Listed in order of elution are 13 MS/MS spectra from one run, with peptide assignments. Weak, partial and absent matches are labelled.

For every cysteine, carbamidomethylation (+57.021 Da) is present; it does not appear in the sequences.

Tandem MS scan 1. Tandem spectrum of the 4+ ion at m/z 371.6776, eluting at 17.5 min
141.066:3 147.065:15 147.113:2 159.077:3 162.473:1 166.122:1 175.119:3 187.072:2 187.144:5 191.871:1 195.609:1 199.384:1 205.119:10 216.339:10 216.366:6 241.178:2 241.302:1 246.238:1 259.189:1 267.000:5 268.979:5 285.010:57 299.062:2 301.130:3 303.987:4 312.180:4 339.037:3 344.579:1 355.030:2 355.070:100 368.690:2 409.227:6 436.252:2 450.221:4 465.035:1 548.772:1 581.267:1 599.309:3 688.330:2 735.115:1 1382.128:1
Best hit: GESNSDRLTDPHR
Estimated probability: 90%
Calculated mass: 1482.6811 Da
Precursor mass error: +0.1 ppm
Explained intensity: 10%
Bonds covered: 5 of 12
Annotated peaks:
| m/z | ion |
|---|---|
| 175.12 | y1 |
| 312.18 | y2 |
| 409.23 | y3 |
| 205.12 | y3++ |
| 548.77 | y9++ |
| 187.07 | b2 |
| 159.08 | a2 |

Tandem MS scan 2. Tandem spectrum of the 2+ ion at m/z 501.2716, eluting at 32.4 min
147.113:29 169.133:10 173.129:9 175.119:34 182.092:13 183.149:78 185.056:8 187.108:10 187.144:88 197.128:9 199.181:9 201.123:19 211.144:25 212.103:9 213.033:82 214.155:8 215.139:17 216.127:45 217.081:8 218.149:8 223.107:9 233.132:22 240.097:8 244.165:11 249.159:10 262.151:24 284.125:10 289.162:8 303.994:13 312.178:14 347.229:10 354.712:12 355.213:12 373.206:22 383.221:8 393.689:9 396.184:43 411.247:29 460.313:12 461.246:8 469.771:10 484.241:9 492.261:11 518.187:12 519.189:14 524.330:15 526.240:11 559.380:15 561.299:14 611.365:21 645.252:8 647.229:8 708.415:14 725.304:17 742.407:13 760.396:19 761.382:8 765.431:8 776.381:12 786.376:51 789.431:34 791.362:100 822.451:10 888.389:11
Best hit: QLAQALDSR
Estimated probability: 70%
Annotated peaks:
| m/z | ion |
|---|---|
| 175.12 | y1 |
| 262.15 | y2 |
| 561.30 | y5 |
| 760.40 | y7 |
| 214.16 | a2 |
| 492.26 | p-H2O++ |

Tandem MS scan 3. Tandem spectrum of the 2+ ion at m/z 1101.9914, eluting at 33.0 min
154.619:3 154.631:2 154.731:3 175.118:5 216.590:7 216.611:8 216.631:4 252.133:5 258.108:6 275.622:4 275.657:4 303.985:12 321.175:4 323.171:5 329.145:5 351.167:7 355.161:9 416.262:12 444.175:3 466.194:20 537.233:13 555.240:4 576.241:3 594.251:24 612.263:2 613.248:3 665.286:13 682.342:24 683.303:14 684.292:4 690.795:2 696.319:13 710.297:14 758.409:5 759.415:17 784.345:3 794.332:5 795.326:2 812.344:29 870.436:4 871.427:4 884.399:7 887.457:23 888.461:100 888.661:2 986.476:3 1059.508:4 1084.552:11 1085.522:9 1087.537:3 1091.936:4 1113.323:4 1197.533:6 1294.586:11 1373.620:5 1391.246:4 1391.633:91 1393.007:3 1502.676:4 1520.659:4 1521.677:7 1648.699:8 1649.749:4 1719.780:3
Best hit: EPAADAGAEPPPTDSDPTYSSK
Estimated probability: 90%
Calculated mass: 2201.9601 Da
Precursor mass error: +3.7 ppm
Explained intensity: 50%
Bonds covered: 10 of 21
Species: Bos taurus
Annotated peaks:
| m/z | ion |
|---|---|
| 321.18 | y3 |
| 682.34 | y6 |
| 884.40 | y8 |
| 1197.53 | y11 |
| 1294.59 | y12 |
| 1391.63 | y13 |
| 696.32 | y13++ |
| 1520.66 | y14 |
| 1719.78 | y17 |
| 555.24 | b6 |
| 612.26 | b7 |
| 683.30 | b8 |
| 812.34 | b9 |
| 1373.62 | y13-H2O |
| 1502.68 | y14-H2O |
| 351.17 | b4-H2O |
| 466.19 | b5-H2O |
| 537.23 | b6-H2O |
| 594.25 | b7-H2O |
| 665.29 | b8-H2O |
| 794.33 | b9-H2O |
| 784.35 | a9 |
| 258.11 | AAD internal |
| 329.15 | AADA internal |
| 355.16 | PAAD internal |
| 613.25 | PPTDSD internal |

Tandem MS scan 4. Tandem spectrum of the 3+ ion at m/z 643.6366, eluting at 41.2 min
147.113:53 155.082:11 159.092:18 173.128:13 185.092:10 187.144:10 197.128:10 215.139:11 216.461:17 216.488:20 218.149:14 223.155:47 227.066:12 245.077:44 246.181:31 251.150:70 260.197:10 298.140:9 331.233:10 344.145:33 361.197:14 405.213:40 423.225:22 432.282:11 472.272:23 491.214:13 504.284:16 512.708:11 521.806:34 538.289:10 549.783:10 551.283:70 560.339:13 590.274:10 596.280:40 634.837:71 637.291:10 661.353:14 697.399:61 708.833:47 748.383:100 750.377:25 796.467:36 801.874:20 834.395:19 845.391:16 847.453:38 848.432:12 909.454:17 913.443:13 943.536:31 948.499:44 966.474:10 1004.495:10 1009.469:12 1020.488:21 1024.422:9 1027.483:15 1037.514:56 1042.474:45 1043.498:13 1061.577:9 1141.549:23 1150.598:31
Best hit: AAPSWPESHSSTDSASLAK
Estimated probability: 90%
Calculated mass: 1927.8912 Da
Precursor mass error: -1.7 ppm
Explained intensity: 15%
Bonds covered: 8 of 18
Species: Bos taurus
Annotated peaks:
| m/z | ion |
|---|---|
| 147.11 | y1 |
| 218.15 | y2 |
| 331.23 | y3 |
| 966.47 | y10 |
| 708.83 | y14++ |
| 801.87 | y15++ |
| 845.39 | y16++ |
| 596.28 | y17+++ |
| 472.27 | y5-NH3 |
| 159.09 | Imm-W |
Another precursor seems to contribute: HLQEEIYEVK/2 at m/z 644.33, with y2 246.18, b2 251.15, y4 538.29, b5 637.29, b6 750.38, y7 909.45, b7 913.44, y8 1037.51, b9 1141.55, y9 1150.60

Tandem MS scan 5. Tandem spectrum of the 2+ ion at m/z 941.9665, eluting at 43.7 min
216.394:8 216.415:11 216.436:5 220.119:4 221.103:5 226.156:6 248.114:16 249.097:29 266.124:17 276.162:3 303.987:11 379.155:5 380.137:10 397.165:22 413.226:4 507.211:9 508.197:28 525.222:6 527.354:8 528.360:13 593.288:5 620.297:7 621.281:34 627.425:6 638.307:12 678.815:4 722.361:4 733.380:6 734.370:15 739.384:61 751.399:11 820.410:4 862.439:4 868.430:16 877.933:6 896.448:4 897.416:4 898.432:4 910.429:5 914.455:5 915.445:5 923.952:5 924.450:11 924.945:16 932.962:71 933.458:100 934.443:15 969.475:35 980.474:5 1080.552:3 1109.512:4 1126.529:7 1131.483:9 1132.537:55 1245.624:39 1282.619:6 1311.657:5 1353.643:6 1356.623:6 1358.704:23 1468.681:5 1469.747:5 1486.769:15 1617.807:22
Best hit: QHMQLLYTEPGATHTR
Estimated probability: 99%
Calculated mass: 1881.9156 Da
Precursor mass error: +1.5 ppm
Explained intensity: 77%
Bonds covered: 10 of 15
Species: Bos taurus
Annotated peaks:
| m/z | ion |
|---|---|
| 413.23 | y3 |
| 739.38 | y7 |
| 868.43 | y8 |
| 969.48 | y9 |
| 1132.54 | y10 |
| 1245.62 | y11 |
| 1358.70 | y12 |
| 1486.77 | y13 |
| 1617.81 | y14 |
| 877.93 | y15++ |
| 266.12 | b2 |
| 397.17 | b3 |
| 525.22 | b4 |
| 638.31 | b5 |
| 751.40 | b6 |
| 914.46 | b7 |
| 722.36 | y7-NH3 |
| 1469.75 | y13-NH3 |
| 248.11 | b2-H2O |
| 249.10 | b2-NH3 |
| 379.16 | b3-H2O |
| 380.14 | b3-NH3 |
| 507.21 | b4-H2O |
| 508.20 | b4-NH3 |
| 620.30 | b5-H2O |
| 621.28 | b5-NH3 |
| 733.38 | b6-H2O |
| 734.37 | b6-NH3 |
| 896.45 | b7-H2O |
| 1126.53 | b9-H2O |
| 932.96 | p-H2O++ |
| 933.46 | p-NH3++ |

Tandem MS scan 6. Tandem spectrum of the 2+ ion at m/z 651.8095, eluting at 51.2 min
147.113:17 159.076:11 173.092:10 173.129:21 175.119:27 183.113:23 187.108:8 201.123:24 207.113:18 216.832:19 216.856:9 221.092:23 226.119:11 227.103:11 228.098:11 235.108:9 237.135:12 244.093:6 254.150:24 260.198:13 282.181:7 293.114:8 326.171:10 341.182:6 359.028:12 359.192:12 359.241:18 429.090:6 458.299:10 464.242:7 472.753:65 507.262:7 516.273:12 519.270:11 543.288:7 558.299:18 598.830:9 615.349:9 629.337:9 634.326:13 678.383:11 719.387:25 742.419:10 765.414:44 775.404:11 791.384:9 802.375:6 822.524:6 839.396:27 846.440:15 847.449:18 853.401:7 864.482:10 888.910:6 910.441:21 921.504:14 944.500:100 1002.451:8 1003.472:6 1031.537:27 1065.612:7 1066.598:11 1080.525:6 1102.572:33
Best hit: ASSFADM(ox)M(ox)GILK
Estimated probability: 90%
Calculated mass: 1301.5996 Da
Precursor mass error: +3.7 ppm
Explained intensity: 13%
Bonds covered: 5 of 11
Species: Bos taurus
Annotated peaks:
| m/z | ion |
|---|---|
| 147.11 | y1 |
| 260.20 | y2 |
| 839.40 | y7 |
| 910.44 | y8 |
| 159.08 | b2 |
| 775.40 | y7-CH4SO |
| 846.44 | y8-CH4SO |
| 228.10 | b3-H2O |
Another precursor seems to contribute: VTASPQSLCALR/2 at m/z 651.85, with y1 175.12, b2 201.12, b4 359.19, y3 359.24, y4 519.27, y6 719.39, y7 847.45, y8 944.50, y9 1031.54, y10 1102.57

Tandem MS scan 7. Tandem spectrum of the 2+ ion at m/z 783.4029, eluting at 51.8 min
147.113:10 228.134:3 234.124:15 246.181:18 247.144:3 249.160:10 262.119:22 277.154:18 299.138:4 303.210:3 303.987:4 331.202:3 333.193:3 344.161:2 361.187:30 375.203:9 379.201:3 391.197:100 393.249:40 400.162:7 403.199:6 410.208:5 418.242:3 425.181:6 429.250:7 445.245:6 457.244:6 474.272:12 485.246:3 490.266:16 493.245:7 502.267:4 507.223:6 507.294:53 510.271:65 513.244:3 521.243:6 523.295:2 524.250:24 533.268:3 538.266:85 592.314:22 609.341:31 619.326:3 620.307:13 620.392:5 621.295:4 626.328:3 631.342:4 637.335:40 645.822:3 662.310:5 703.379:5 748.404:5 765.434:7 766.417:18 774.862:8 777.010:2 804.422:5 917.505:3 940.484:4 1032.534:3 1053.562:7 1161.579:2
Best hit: FDHILYTGNTTVGK
Estimated probability: 90%
Calculated mass: 1564.7886 Da
Precursor mass error: +1.7 ppm
Explained intensity: 4%
Bonds covered: 4 of 13
Species: Bos taurus
Annotated peaks:
| m/z | ion |
|---|---|
| 147.11 | y1 |
| 940.48 | y9 |
| 1053.56 | y10 |
| 400.16 | b3 |
| 513.24 | b4 |
| 626.33 | b5 |

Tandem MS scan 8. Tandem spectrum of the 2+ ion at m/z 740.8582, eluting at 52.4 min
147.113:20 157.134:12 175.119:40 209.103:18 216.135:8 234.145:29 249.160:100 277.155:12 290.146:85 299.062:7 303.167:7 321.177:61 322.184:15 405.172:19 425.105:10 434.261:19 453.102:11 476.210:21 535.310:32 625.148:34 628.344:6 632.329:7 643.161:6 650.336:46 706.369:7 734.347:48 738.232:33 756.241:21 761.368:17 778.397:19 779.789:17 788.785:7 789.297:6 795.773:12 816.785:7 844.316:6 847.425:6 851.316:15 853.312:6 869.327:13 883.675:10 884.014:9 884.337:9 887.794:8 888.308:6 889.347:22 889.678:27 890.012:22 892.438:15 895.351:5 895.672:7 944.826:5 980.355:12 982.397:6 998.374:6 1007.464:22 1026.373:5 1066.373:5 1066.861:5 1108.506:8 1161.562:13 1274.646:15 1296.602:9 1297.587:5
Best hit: AISTTCIPSYPDR
Estimated probability: 99%
Calculated mass: 1479.7028 Da
Precursor mass error: -0.6 ppm
Explained intensity: 20%
Bonds covered: 6 of 12
Species: Bos taurus
Annotated peaks:
| m/z | ion |
|---|---|
| 175.12 | y1 |
| 290.15 | y2 |
| 734.35 | y6 |
| 847.43 | y7 |
| 1007.46 | y8 |
| 1108.51 | y9 |
| 157.13 | a2 |

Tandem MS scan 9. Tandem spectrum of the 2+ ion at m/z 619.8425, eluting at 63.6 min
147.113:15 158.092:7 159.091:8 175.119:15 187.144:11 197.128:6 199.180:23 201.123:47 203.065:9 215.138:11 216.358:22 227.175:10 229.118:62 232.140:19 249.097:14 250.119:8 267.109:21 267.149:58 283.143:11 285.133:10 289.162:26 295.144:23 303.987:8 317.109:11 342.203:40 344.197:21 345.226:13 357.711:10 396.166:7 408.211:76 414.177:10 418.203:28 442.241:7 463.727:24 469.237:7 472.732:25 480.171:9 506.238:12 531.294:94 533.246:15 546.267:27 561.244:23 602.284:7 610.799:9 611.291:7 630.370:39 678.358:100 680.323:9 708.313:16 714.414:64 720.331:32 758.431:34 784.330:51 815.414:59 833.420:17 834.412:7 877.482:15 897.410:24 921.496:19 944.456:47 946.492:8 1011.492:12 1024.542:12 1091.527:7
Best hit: LTFYPGSQVVK
Estimated probability: 90%
Calculated mass: 1237.6707 Da
Precursor mass error: -0.2 ppm
Explained intensity: 11%
Bonds covered: 4 of 10
Annotated peaks:
| m/z | ion |
|---|---|
| 147.11 | y1 |
| 714.41 | y7 |
| 357.71 | y7++ |
| 877.48 | y8 |
| 1024.54 | y9 |
| 215.14 | b2 |
| 197.13 | b2-H2O |
| 344.20 | b3-H2O |
| 187.14 | a2 |

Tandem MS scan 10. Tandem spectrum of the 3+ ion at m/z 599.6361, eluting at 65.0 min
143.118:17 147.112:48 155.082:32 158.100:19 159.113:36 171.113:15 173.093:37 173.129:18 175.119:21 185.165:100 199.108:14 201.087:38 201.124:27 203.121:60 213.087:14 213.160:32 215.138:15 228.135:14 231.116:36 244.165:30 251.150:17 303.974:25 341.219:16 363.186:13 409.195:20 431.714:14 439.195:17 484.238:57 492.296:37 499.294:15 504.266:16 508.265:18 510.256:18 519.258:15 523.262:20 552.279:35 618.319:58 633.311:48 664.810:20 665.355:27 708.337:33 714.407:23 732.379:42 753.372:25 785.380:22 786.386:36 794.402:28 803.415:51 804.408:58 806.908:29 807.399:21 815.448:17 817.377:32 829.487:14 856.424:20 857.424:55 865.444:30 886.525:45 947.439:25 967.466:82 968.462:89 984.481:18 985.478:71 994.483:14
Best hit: TAHELIEAEAVEDIEK
Estimated probability: 99%
Calculated mass: 1795.8840 Da
Precursor mass error: +1.4 ppm
Explained intensity: 27%
Bonds covered: 11 of 15
Species: Bos taurus
Annotated peaks:
| m/z | ion |
|---|---|
| 147.11 | y1 |
| 504.27 | y4 |
| 633.31 | y5 |
| 732.38 | y6 |
| 803.42 | y7 |
| 173.09 | b2 |
| 439.20 | b4 |
| 552.28 | b5 |
| 665.36 | b6 |
| 794.40 | b7 |
| 865.44 | b8 |
| 994.48 | b9 |
| 786.39 | y7-NH3 |
| 985.48 | y9-H2O |
| 155.08 | b2-H2O |
Another precursor seems to contribute: LVQAFQFTDK/2 at m/z 598.82, with b2 213.16, b3 341.22, y3 363.19, y4 510.26, y6 785.38, y7 856.42, y8 984.48

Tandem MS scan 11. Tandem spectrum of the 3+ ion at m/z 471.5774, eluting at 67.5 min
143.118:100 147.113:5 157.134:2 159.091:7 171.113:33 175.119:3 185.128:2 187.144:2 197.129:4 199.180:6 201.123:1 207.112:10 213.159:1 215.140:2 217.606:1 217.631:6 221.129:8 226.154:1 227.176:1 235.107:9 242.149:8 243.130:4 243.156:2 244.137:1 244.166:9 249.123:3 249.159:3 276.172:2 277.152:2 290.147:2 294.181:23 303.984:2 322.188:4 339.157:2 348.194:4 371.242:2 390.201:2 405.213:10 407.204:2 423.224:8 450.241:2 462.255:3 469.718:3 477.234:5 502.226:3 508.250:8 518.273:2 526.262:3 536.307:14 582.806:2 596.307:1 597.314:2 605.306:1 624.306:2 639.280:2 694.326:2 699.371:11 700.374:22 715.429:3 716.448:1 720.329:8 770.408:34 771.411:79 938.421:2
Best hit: TFIIGELHPDDR
Estimated probability: 90%
Calculated mass: 1411.7096 Da
Precursor mass error: +0.6 ppm
Explained intensity: 6%
Bonds covered: 7 of 11
Species: Bos taurus
Annotated peaks:
| m/z | ion |
|---|---|
| 175.12 | y1 |
| 290.15 | y2 |
| 502.23 | y4 |
| 639.28 | y5 |
| 938.42 | y8 |
| 469.72 | y8++ |
| 526.26 | y9++ |
| 582.81 | y10++ |
| 249.12 | b2 |
| 221.13 | a2 |
Another precursor seems to contribute: GIAYIEFK/2 at m/z 470.76, with y1 147.11, b2 171.11, b3 242.15, y2 294.18, b4 405.21, y3 423.22, y4 536.31, y5 699.37, y6 770.41

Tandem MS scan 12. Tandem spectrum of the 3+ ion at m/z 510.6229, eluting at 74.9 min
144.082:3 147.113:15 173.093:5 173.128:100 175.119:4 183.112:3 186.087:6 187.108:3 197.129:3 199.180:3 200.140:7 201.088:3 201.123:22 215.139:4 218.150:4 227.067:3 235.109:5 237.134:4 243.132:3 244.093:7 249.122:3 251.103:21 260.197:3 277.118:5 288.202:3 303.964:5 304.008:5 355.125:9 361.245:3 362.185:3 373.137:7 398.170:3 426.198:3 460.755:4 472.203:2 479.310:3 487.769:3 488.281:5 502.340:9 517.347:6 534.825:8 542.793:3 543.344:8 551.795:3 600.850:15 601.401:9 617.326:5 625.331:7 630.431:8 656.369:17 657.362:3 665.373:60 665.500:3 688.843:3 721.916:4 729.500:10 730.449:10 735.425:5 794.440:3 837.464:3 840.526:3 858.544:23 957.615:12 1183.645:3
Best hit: SLEDQVEVLRTLK
Estimated probability: 99%
Calculated mass: 1528.8461 Da
Precursor mass error: +0.5 ppm
Explained intensity: 67%
Bonds covered: 12 of 12
Species: Bos taurus
Annotated peaks:
| m/z | ion |
|---|---|
| 147.11 | y1 |
| 260.20 | y2 |
| 361.25 | y3 |
| 517.35 | y4 |
| 630.43 | y5 |
| 729.50 | y6 |
| 858.54 | y7 |
| 957.62 | y8 |
| 479.31 | y8++ |
| 543.34 | y9++ |
| 600.85 | y10++ |
| 665.37 | y11++ |
| 721.92 | y12++ |
| 201.12 | b2 |
| 840.53 | y7-H2O |
| 534.83 | y9-NH3++ |
| 656.37 | y11-H2O++ |
| 183.11 | b2-H2O |
| 173.13 | a2 |
| 197.13 | TL-H2O internal |
| 215.14 | TL internal |
| 243.13 | LE internal |
| 244.09 | DQ internal |
| 355.13 | EDQ-H2O internal |
| 373.14 | EDQ internal |
| 472.20 | EDQV internal |

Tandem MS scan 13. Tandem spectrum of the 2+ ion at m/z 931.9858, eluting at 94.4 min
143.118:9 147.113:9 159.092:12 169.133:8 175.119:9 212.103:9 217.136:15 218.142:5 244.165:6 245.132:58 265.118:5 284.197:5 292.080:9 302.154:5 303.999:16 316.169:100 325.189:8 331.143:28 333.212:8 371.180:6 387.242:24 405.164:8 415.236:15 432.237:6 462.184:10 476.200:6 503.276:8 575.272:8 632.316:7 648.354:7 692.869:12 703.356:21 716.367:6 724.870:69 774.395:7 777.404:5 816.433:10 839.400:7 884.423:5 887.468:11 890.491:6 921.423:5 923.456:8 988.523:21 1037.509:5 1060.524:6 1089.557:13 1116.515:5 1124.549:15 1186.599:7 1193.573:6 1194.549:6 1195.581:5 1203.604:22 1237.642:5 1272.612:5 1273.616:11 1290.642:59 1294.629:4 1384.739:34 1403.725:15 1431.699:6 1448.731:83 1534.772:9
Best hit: LMAVPNLSM(ox)LETVDSVK
Estimated probability: 99%
Calculated mass: 1861.9529 Da
Precursor mass error: +2.2 ppm
Explained intensity: 55%
Bonds covered: 11 of 16
Species: Bos taurus
Annotated peaks:
| m/z | ion |
|---|---|
| 147.11 | y1 |
| 333.21 | y3 |
| 648.35 | y6 |
| 777.40 | y7 |
| 890.49 | y8 |
| 1037.51 | y9 |
| 1124.55 | y10 |
| 1237.64 | y11 |
| 1448.73 | y13 |
| 724.87 | y13++ |
| 774.40 | y14++ |
| 245.13 | b2 |
| 316.17 | b3 |
| 415.24 | b4 |
| 1384.74 | y13-CH4SO |
| 1431.70 | y13-NH3 |
| 692.87 | y13-CH4SO++ |
| 716.37 | y13-NH3++ |
| 217.14 | a2 |
| 387.24 | a4 |
| 923.46 | p-NH3++ |
| 212.10 | PN internal |
| 302.15 | MAV internal |
| 325.19 | PNL internal |
Another precursor seems to contribute: AVCMLSNTTAIAEAWAR/2 at m/z 932.96, with y1 175.12, b3 331.14, y3 432.24, b4 462.18, y4 503.28, b5 575.27, y5 632.32, y6 703.36, y7 816.43, y8 887.47, y9 988.52, y11 1203.60, y12 1290.64, y13 1403.73, y14 1534.77

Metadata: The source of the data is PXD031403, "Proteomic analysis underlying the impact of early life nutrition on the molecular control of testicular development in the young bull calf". The sample originates from Bos taurus. Holstein bull calves were fed a high or moderate plane of nutrition for the first 12 weeks of life. Testes parenchyma proteomes were compared to see how early life nutrition affects testicular development. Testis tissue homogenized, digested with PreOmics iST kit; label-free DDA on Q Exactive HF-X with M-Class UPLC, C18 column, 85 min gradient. Sample details: material: testes parenchyma. The protease here was trypsin. MS/MS fragmentation: HCD.